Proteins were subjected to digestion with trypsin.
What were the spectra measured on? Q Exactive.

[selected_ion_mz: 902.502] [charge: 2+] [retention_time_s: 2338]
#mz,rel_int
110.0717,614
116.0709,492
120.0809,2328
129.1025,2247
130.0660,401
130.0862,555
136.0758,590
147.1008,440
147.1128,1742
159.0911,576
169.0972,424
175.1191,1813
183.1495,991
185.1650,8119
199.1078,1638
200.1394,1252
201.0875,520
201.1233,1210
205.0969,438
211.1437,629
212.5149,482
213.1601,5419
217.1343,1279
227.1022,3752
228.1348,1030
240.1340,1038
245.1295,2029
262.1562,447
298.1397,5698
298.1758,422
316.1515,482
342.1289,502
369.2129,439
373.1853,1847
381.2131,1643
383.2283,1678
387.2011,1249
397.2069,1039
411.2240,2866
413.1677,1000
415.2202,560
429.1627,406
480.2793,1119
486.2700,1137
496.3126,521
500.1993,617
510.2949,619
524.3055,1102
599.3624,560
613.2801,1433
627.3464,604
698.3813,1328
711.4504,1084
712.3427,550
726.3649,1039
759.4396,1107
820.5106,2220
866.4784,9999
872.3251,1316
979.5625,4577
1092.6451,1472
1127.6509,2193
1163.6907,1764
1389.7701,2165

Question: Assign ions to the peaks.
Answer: 866.4784 y8; 185.1650 a2; 298.1397 internal-PEA; 213.1601 b2; 979.5625 y9; 227.1022 internal-PE; 411.2240 internal-PEAI; 120.0809 F immonium; 129.1025 y1-18; 1389.7701 y13; 1163.6907 y11; 147.1128 y1; 381.2131 y3; 199.1078 internal-PE-28; 1092.6451 y10; 698.3813 y6; 387.2011 internal-PAAF; 201.1233 internal-LS; 486.2700 internal-PAAFV; 480.2793 y4; 524.3055 internal-PEAIL; 397.2069 b4-18; 240.1340 internal-PAA; 413.1677 internal-DPEA; 183.1495 internal-LP-28; 211.1437 internal-LP; 627.3464 y5; 415.2202 b4; 130.0862 y1-17; 712.3427 b7; 201.0875 internal-EA; 342.1289 internal-DPE; 316.1515 internal-LSD; 169.0972 internal-PA; 429.1627 internal-SDPE

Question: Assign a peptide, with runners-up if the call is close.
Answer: {"VLSDPEAILPAAFVSFK": 0.99}

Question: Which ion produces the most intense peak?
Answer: Ion y8 is the peak at m/z 866.4784: the last 8 residues (PAAFVSFK), charge 1+.

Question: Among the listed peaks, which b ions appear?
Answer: b2, b4 and b7.

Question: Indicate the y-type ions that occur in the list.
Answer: y1, y3, y4, y5, y6, y8, y9, y10, y11 and y13.

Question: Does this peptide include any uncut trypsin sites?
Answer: Missed cleavages: none.